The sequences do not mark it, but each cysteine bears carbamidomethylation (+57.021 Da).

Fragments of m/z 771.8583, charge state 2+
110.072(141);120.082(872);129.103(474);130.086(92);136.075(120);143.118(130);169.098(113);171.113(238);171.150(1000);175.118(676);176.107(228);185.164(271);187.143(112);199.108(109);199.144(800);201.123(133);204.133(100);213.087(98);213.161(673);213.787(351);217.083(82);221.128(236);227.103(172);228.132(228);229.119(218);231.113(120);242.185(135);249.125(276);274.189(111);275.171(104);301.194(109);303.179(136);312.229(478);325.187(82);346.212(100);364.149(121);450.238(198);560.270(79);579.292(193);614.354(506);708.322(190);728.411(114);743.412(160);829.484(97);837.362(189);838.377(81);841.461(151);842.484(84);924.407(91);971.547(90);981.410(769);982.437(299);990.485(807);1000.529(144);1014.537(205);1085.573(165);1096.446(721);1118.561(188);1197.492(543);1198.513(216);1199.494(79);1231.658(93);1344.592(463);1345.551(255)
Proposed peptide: VVFTDGSEEEFQR [99%]
Chemical formula: C67H99N17O25; Intensity explained: 47%; Bonds covered: 11 of 12; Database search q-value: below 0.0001; Precursor neutral mass: 1541.702 Da
Matched peaks: y1 175.118, y2 303.179, y3 450.238, y4 579.292, y5 708.322, y6 837.362, y7 924.407, y8 981.410, y9 1096.446, y10 1197.492, y11 1344.592, b2 199.144, b3 346.212, a2 171.150, int. TD 217.083, int. FT-CO 221.128, int. FT-H2O 231.113, int. FT 249.125, int. FTD 364.149, imm. F 120.082

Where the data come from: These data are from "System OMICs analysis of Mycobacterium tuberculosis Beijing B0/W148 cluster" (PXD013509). Material from Mycobacterium tuberculosis was analysed. Conditions of this sample: material: cells; medium: Middlebrook 7H9 with OADC; extract: whole-cell lysate, in-gel trypsin digest. The sample was digested using trypsin. Note that the instrument was Q Exactive.